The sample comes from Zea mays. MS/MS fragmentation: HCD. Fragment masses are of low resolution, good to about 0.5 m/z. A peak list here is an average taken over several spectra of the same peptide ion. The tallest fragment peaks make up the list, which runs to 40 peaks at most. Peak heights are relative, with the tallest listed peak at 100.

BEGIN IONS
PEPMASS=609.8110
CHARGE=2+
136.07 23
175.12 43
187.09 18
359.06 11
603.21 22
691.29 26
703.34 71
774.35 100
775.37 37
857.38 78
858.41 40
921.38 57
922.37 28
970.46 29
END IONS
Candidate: SPIM[+15.9949]AATDVAAR (very likely)
Monoisotopic mass: 1217.6074 Da; Bonds covered: 4 of 11
Peak labels: 175.12 = y1 | 703.34 = y7 | 774.35 = y8 | 921.38 = y9 | 775.37 = y8 isotope | 922.37 = y9 isotope